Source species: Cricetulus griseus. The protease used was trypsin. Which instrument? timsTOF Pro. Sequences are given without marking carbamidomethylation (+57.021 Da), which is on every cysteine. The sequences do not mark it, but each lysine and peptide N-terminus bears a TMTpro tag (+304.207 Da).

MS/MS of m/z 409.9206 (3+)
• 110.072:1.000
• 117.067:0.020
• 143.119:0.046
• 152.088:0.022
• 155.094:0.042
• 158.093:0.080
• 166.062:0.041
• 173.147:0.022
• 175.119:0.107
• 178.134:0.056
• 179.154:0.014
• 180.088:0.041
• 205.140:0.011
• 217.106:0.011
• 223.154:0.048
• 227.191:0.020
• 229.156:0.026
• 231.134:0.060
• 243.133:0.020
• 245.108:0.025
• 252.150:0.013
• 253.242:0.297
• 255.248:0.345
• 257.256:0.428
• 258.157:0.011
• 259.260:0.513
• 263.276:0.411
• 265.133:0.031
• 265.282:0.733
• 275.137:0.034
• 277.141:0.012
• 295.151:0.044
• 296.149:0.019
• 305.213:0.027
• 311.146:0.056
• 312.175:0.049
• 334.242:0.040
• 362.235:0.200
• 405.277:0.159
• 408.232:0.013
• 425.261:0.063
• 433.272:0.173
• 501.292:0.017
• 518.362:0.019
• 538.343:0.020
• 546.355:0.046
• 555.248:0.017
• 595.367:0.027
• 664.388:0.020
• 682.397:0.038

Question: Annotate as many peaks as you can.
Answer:
imm. H: 110.072
b1+: 362.235
b2+: 433.272
a2+: 405.277
y1+: 175.119
y1-NH3+: 158.093
y3+: 425.261
y2+: 312.175
b3+: 546.355
y2-NH3+: 295.151
a1+: 334.242
y6+: 682.397
tag ion: 305.213
y5+: 595.367
y6-H2O+: 664.388
y4+: 538.343
a3+: 518.362
y3-NH3+: 408.232

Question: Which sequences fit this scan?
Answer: GALSGLLHR [99%]

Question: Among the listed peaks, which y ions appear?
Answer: y1, y2, y3, y4, y5 and y6.

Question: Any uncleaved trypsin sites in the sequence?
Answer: There are none.

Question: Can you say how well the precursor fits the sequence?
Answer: The computed m/z is 409.9213; the error is therefore -1.6 ppm.

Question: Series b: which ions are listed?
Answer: b1, b2 and b3.